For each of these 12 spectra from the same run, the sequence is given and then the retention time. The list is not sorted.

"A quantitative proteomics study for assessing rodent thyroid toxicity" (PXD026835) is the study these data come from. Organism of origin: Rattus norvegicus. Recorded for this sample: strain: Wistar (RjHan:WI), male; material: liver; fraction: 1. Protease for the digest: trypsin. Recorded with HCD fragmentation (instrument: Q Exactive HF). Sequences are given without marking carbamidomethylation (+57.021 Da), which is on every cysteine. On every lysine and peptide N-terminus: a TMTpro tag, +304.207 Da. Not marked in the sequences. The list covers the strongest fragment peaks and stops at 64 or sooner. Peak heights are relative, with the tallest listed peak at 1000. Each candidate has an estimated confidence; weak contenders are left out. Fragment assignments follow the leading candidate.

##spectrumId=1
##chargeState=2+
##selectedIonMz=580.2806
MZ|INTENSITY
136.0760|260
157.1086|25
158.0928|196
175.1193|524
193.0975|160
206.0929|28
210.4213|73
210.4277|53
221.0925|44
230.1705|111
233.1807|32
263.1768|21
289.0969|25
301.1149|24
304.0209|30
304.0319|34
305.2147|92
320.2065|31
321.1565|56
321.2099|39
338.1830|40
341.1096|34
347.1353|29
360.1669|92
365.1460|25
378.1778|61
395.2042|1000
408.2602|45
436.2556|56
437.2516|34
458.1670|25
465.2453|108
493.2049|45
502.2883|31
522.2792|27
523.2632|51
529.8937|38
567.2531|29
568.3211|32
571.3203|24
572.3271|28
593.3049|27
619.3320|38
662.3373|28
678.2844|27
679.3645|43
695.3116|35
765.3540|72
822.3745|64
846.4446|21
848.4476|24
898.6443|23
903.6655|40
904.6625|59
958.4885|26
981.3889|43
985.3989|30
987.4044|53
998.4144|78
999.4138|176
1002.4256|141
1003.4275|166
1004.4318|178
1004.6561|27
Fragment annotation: {"y1": 175.1193, "y2": 338.1830, "y3": 395.2042, "y5": 567.2531, "y6": 695.3116, "b1": 465.2453, "b2": 593.3049, "b4": 765.3540, "b5": 822.3745, "y1-18": 157.1086, "y1-17": 158.0928, "y2-17": 321.1565, "y3-17": 378.1778, "y4-17": 493.2049, "y6-17": 678.2844, "a1": 437.2516, "internal-GY-28": 193.0975, "internal-GY": 221.0925, "internal-QGD": 301.1149, "imm. Y": 136.0760, "whole tag": 305.2147}
Peptide call: CQGDGYR - 95%
RT: 22.7 min

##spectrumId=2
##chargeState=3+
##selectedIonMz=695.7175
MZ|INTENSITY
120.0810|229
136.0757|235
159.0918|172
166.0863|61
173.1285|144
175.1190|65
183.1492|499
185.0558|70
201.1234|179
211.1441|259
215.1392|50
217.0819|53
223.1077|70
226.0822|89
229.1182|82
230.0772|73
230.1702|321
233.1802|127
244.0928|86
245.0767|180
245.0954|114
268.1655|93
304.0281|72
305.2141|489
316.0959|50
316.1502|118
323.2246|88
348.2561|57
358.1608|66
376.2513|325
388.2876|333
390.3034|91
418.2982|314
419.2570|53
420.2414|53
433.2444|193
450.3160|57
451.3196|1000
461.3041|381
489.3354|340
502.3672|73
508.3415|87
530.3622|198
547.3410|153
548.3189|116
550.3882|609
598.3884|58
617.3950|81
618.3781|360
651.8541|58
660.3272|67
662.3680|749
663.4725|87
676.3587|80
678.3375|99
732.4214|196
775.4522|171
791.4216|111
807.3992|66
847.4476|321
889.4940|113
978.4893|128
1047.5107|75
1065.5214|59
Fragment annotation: {"y1": 451.3196, "y2": 550.3882, "y3": 663.4725, "b1": 376.2513, "b2": 489.3354, "b3": 618.3781, "b4": 732.4214, "b5": 847.4476, "b6": 978.4893, "b7": 1065.5214, "b7-18": 1047.5107, "a1": 348.2561, "internal-SLD": 316.1502, "internal-LDE": 358.1608, "whole tag": 305.2141}
Peptide call: ALENN(+0.98)MSLDEIVK - 98%
RT: 94.1 min

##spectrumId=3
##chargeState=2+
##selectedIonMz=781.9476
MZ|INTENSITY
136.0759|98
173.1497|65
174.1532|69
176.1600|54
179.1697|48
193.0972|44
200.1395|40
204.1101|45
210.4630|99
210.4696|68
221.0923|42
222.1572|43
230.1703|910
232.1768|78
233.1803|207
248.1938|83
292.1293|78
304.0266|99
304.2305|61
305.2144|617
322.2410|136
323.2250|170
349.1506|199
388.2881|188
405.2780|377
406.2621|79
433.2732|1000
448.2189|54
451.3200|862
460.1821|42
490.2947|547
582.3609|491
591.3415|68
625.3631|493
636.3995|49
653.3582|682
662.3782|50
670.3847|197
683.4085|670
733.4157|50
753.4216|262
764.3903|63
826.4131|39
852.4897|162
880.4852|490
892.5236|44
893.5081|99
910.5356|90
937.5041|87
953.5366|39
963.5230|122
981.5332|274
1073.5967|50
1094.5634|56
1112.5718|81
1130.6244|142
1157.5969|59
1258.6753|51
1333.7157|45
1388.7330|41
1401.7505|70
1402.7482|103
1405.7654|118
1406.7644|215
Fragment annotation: {"y1": 451.3200, "y2": 582.3609, "y3": 683.4085, "y5": 910.5356, "y6": 1073.5967, "y7": 1130.6244, "b1": 433.2732, "b2": 490.2947, "b3": 653.3582, "b5": 880.4852, "b6": 981.5332, "b7": 1112.5718, "y5-18": 892.5236, "y5-17": 893.5081, "b4-17": 764.3903, "b6-18": 963.5230, "b7-18": 1094.5634, "a1": 405.2780, "a3": 625.3631, "a5": 852.4897, "a6": 953.5366, "internal-GY-28": 193.0972, "internal-GY": 221.0923, "internal-YQ": 292.1293, "internal-GYQ": 349.1506, "internal-GYQV": 448.2189, "imm. Y": 136.0759, "whole tag": 305.2144}
Peptide call: QGYQVTMK - 99%
RT: 54.9 min

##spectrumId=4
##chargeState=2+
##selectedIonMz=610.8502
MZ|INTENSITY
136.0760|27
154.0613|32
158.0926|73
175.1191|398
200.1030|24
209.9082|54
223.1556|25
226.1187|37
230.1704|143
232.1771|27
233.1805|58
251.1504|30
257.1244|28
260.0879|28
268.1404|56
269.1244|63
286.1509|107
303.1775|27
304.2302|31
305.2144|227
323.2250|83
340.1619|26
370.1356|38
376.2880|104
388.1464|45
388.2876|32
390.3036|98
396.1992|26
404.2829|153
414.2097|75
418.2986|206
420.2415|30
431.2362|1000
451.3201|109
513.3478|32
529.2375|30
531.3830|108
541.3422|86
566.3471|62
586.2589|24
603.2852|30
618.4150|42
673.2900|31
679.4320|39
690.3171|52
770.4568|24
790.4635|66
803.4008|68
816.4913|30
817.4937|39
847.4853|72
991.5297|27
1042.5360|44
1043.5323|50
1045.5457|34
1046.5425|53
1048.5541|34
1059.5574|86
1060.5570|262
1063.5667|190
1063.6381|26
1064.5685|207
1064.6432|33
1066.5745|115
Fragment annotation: {"y1": 175.1191, "y2": 303.1775, "y4": 431.2362, "y6": 603.2852, "y7": 690.3171, "y8": 803.4008, "b1": 418.2986, "b2": 531.3830, "b3": 618.4150, "b5": 790.4635, "b6": 847.4853, "y1-17": 158.0926, "y2-17": 286.1509, "y4-17": 414.2097, "y5-17": 529.2375, "y6-17": 586.2589, "y7-17": 673.2900, "a1": 390.3036, "internal-AQ": 200.1030, "internal-GAQ": 257.1244, "internal-SGD": 260.0879, "whole tag": 305.2144}
Peptide call: LISGDGAQR - 99%
RT: 42.2 min

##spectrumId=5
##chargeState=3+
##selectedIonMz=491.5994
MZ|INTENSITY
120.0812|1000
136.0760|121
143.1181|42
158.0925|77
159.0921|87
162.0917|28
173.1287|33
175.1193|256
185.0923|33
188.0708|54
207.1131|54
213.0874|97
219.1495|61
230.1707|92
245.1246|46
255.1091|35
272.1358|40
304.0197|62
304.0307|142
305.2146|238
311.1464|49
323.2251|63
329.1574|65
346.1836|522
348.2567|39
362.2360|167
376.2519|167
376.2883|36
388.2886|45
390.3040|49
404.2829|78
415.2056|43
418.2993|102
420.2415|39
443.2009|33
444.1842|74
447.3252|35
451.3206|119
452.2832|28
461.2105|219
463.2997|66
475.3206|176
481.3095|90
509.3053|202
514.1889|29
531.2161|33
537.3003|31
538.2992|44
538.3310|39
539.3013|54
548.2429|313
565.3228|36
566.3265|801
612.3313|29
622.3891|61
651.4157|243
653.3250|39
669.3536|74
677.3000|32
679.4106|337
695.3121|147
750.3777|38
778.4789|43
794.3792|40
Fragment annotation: {"y1": 175.1193, "y3": 346.1836, "y4": 461.2105, "y5": 548.2429, "y6": 695.3121, "y7": 794.3792, "b1": 362.2360, "b2": 509.3053, "b3": 566.3265, "b4": 679.4106, "b5": 778.4789, "y1-17": 158.0925, "y2-17": 272.1358, "y3-17": 329.1574, "y4-18": 443.2009, "y4-17": 444.1842, "y5-17": 531.2161, "y6-18": 677.3000, "a2": 481.3095, "a3": 538.3310, "a4": 651.4157, "imm. F": 120.0812, "whole tag": 305.2146}
Peptide call: GFGIVFSN(+0.98)GNR - 99%
RT: 83.2 min

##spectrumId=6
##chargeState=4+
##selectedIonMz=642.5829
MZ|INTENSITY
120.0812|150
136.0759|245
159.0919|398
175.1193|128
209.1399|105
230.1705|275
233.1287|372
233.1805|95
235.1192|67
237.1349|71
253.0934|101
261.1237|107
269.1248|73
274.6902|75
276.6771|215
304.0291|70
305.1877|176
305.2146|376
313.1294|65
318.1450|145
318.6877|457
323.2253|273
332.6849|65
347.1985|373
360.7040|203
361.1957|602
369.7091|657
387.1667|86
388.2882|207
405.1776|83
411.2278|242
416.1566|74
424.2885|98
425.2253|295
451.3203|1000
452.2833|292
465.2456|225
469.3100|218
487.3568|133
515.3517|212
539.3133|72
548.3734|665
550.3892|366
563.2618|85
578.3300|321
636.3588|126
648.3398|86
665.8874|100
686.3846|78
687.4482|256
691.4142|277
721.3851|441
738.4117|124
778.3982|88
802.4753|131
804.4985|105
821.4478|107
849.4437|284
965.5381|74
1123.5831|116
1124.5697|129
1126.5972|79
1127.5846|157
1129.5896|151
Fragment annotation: {"y1": 451.3203, "y2": 550.3892, "y3": 687.4482, "y4": 802.4753, "y5": 965.5381, "y8^2": 648.3398, "y10^2": 778.3982, "b1": 452.2833, "b4-64": 721.3851, "b5-64": 849.4437, "a1": 424.2885, "internal-PYG": 318.1450, "internal-PYGS": 405.1776, "internal-YDH": 416.1566, "imm. F": 120.0812, "imm. Y": 136.0759, "imm. W": 159.0919, "whole tag": 305.2146}
Peptide call: FM(+15.99)EGQVPYGSWYDHVK - 90%
RT: 70.7 min

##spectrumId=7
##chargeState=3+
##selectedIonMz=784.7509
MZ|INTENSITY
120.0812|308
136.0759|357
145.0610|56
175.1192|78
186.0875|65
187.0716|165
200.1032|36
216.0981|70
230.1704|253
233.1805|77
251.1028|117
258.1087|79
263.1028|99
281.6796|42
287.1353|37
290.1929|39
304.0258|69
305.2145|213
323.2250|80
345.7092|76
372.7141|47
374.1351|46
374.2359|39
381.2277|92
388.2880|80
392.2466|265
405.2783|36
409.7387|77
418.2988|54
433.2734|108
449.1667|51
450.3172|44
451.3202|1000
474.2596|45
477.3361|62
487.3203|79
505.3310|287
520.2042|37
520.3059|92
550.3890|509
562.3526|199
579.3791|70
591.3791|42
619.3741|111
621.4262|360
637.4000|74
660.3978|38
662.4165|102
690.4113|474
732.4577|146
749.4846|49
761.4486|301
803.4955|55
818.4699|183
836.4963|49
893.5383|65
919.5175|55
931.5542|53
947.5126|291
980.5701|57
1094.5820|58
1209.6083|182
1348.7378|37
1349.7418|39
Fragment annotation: {"y1": 451.3202, "y2": 550.3890, "y3": 621.4262, "y4": 749.4846, "y6": 893.5383, "y7": 980.5701, "b1": 392.2466, "b2": 505.3310, "b3": 562.3526, "b4": 690.4113, "b5": 761.4486, "b6": 818.4699, "b7": 947.5126, "b8": 1094.5820, "b9": 1209.6083, "y4-17": 732.4577, "b2-18": 487.3203, "a2": 477.3361, "a4": 662.4165, "a7": 919.5175, "internal-SG": 145.0610, "internal-GQ": 186.0875, "internal-GE": 187.0716, "internal-QA": 200.1032, "internal-SQ": 216.0981, "internal-YS": 251.1028, "internal-AGE": 258.1087, "internal-FD": 263.1028, "internal-SQA": 287.1353, "internal-GEFD": 449.1667, "imm. F": 120.0812, "imm. Y": 136.0759, "whole tag": 305.2145}
Peptide call: SIGQAGEFDYSGSQAVK - 99%
RT: 71.5 min

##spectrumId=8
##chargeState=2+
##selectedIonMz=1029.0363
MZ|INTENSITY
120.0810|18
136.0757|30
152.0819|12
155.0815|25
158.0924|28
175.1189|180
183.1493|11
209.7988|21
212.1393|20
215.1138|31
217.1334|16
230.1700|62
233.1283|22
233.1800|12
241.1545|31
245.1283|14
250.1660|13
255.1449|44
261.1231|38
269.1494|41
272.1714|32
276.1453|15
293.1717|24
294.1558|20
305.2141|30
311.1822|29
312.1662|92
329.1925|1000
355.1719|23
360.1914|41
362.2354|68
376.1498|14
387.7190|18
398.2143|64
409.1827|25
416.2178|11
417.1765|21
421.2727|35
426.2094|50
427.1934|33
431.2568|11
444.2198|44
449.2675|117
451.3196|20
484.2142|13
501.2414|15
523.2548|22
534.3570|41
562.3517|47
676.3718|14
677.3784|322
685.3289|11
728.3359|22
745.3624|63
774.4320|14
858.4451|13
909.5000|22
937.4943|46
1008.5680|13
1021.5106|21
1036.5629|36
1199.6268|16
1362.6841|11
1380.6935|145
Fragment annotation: {"y1": 175.1189, "y2": 272.1714, "y3": 329.1925, "y4": 444.2198, "y5": 501.2414, "y7": 745.3624, "y8": 858.4451, "y9": 1021.5106, "y12": 1380.6935, "b1": 362.2354, "b2": 449.2675, "b3": 562.3517, "b4": 677.3784, "b5": 774.4320, "b6": 937.4943, "b7": 1036.5629, "b8": 1199.6268, "y1-17": 158.0924, "y2-17": 255.1449, "y3-18": 311.1822, "y3-17": 312.1662, "y4-18": 426.2094, "y4-17": 427.1934, "y5-17": 484.2142, "y7-17": 728.3359, "b2-18": 431.2568, "a2": 421.2727, "a3": 534.3570, "a6": 909.5000, "a7": 1008.5680, "internal-GP": 155.0815, "internal-PF-28": 217.1334, "internal-PY-28": 233.1283, "internal-PF": 245.1283, "internal-PY": 261.1231, "internal-PYV": 360.1914, "internal-DPY": 376.1498, "internal-PFGN(+0.98)": 417.1765, "internal-PYVY": 523.2548, "imm. F": 120.0810, "imm. Y": 136.0757, "whole tag": 305.2141}
Peptide call: GSIDPYVYLPFGN(+0.98)GPR - 99%
RT: 107.0 min

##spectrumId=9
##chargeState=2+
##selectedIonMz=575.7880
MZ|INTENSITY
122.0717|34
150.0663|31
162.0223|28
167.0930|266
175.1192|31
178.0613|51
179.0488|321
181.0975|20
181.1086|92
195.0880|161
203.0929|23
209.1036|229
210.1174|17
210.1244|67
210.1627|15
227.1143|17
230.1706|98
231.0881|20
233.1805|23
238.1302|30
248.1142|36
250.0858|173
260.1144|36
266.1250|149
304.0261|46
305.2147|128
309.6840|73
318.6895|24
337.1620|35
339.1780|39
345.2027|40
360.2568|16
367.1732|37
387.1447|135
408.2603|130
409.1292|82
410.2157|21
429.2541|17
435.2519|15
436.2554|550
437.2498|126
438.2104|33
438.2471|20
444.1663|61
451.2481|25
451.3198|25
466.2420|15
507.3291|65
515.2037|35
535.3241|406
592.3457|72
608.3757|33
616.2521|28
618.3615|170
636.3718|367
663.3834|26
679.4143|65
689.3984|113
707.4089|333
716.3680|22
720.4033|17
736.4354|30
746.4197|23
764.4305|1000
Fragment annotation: {"y1": 179.0488, "y2": 250.0858, "y3": 387.1447, "y4": 444.1663, "y5": 515.2037, "y6": 616.2521, "b1": 436.2554, "b2": 535.3241, "b3": 636.3718, "b4": 707.4089, "b5": 764.4305, "b6^2": 451.2481, "b3-18": 618.3615, "b4-18": 689.3984, "b5-18": 746.4197, "a1": 408.2603, "a2": 507.3291, "a3": 608.3757, "a4": 679.4143, "a5": 736.4354, "internal-GH-28": 167.0930, "internal-HA-28": 181.1086, "internal-GH": 195.0880, "internal-HA": 209.1036, "internal-AGH": 266.1250, "internal-AGHA": 337.1620, "internal-TAGH": 367.1732, "whole tag": 305.2147}
Peptide call: MVTAGHAC - 99%
RT: 34.6 min

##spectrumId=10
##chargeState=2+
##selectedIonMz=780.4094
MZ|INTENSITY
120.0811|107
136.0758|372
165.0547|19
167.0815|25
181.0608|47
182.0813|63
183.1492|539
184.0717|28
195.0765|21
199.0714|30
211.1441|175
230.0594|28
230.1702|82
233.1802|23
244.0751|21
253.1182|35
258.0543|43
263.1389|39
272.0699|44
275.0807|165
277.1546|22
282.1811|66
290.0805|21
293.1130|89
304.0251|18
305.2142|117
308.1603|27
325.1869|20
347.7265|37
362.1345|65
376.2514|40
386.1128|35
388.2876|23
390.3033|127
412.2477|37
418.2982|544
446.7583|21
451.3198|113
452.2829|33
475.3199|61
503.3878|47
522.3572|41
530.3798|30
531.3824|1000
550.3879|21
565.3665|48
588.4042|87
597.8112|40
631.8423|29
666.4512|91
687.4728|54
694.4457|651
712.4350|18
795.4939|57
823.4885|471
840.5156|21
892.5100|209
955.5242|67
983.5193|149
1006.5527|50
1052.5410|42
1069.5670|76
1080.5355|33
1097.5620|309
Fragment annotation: {"y1": 182.0813, "y2": 253.1182, "b1": 418.2982, "b2": 531.3824, "b3": 694.4457, "b4": 823.4885, "b5": 983.5193, "b6": 1097.5620, "b6-17": 1080.5355, "a1": 390.3033, "a2": 503.3878, "a3": 666.4512, "a4": 795.4939, "a5": 955.5242, "a6": 1069.5670, "internal-PI-28": 183.1492, "internal-PI": 211.1441, "internal-EC-18": 272.0699, "internal-CN": 275.0807, "internal-LY": 277.1546, "internal-PIA": 282.1811, "internal-EC": 290.0805, "internal-YE": 293.1130, "internal-NPI": 325.1869, "imm. Y": 136.0758, "whole tag": 305.2142}
Peptide call: LLYECNPIAY - 99%
RT: 103.0 min

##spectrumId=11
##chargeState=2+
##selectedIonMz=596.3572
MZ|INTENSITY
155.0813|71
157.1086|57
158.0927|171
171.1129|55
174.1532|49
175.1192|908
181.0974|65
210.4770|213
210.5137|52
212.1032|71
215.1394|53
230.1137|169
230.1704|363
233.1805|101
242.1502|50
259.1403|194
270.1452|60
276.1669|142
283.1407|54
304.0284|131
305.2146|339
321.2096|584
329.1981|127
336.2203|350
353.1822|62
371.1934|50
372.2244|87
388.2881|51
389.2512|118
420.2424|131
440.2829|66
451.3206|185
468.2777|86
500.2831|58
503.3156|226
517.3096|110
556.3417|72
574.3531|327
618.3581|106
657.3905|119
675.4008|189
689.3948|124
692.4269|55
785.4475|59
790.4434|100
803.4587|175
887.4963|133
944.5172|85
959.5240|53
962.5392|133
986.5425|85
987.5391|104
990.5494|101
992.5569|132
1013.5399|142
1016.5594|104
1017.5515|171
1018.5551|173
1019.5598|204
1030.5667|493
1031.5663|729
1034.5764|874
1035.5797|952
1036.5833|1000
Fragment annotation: {"y1": 175.1192, "y2": 276.1669, "y3": 389.2512, "y4": 517.3096, "y5": 618.3581, "y6": 689.3948, "y7": 790.4434, "b2": 503.3156, "b3": 574.3531, "b4": 675.4008, "b5": 803.4587, "y1-18": 157.1086, "y1-17": 158.0927, "y2-17": 259.1403, "y3-17": 372.2244, "y4-17": 500.2831, "b3-18": 556.3417, "b4-18": 657.3905, "b5-18": 785.4475, "whole tag": 305.2146}
Peptide call: PTATQLTR - 99%
RT: 38.5 min

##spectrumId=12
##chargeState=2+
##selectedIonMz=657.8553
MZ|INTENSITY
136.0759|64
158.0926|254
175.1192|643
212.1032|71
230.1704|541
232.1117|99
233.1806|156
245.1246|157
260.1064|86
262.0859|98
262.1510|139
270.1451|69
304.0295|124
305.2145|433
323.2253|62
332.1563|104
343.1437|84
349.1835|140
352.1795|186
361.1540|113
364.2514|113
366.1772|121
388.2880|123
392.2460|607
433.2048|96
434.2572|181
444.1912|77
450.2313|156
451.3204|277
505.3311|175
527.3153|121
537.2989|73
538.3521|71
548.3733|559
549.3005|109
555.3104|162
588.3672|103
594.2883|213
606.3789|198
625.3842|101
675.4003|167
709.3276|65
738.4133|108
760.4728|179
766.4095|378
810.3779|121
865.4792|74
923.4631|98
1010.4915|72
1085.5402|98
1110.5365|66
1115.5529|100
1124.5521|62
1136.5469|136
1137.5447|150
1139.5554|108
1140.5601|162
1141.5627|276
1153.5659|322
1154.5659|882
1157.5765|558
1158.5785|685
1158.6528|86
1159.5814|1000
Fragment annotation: {"y1": 175.1192, "y2": 262.1510, "y3": 349.1835, "y4": 450.2313, "y5": 549.3005, "y6": 709.3276, "y7": 810.3779, "y8": 923.4631, "b1": 392.2460, "b2": 505.3311, "b3": 606.3789, "b4": 766.4095, "b5": 865.4792, "y1-17": 158.0926, "y2-17": 245.1246, "y3-17": 332.1563, "y4-17": 433.2048, "b3-18": 588.3672, "a1": 364.2514, "a4": 738.4133, "internal-TCV-18": 343.1437, "internal-TCV": 361.1540, "whole tag": 305.2145}
Peptide call: SLTCVTSSR - 99%
RT: 43.0 min